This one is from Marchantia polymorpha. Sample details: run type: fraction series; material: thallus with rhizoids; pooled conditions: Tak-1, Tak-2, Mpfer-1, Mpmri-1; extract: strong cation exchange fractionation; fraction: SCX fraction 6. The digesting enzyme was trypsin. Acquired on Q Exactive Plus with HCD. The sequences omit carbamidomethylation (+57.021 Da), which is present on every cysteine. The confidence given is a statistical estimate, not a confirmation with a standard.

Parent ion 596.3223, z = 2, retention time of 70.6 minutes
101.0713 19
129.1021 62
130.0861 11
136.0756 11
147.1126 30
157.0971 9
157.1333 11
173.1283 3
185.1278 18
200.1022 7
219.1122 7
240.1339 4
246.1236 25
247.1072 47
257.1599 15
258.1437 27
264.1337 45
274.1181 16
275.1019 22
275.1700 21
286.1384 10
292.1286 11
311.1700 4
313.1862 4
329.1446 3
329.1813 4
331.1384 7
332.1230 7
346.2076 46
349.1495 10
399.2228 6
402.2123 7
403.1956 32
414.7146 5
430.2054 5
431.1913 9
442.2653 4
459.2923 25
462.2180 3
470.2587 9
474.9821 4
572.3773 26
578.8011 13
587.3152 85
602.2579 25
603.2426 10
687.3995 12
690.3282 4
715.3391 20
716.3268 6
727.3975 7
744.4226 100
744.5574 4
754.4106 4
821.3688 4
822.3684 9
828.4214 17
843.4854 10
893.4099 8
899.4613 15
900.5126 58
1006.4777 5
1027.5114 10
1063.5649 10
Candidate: QYGVGDILAQK (confident)
Monoisotopic mass: 1190.6295 Da; Mass error: +0.4 ppm; Share of listed intensity explained: 81%; Bonds covered: 10 of 10; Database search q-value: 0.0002; Protein match: 6-phosphogluconate dehydrogenase, decarboxylating (Mp_5g10660, A0AAF6BH09); Protein positions: 311-321; Neutral mass: 1190.630 Da; Order taken from the database: none
What each peak is: 147.11 (y1) | 275.17 (y2) | 346.21 (y3) | 459.29 (y4) | 572.38 (y5) | 687.40 (y6) | 744.42 (y7) | 843.49 (y8) | 900.51 (y9) | 1063.56 (y10) | 292.13 (b2) | 349.15 (b3) | 129.10 (y1-H2O) | 130.09 (y1-NH3) | 257.16 (y2-H2O) | 258.14 (y2-NH3) | 329.18 (y3-NH3) | 442.27 (y4-NH3) | 727.40 (y7-NH3) | 274.12 (b2-H2O) | 275.10 (b2-NH3) | 331.14 (b3-H2O) | 332.12 (b3-NH3) | 430.21 (b4-H2O) | 431.19 (b4-NH3) | 602.26 (b6-H2O) | 603.24 (b6-NH3) | 715.34 (b7-H2O) | 716.33 (b7-NH3) | 828.42 (b8-H2O) | 899.46 (b9-H2O) | 1027.51 (b10-H2O) | 101.07 (a1) | 264.13 (a2) | 587.32 (precursor-H2O 2+) | 157.10 (internal GV) | 157.13 (internal LA-CO) | 185.13 (internal LA) | 200.10 (internal AQ) | 286.14 (internal GDI) | 313.19 (internal LAQ) | 329.14 (internal GVGD) | 399.22 (internal GDIL) | 136.08 (immonium Y)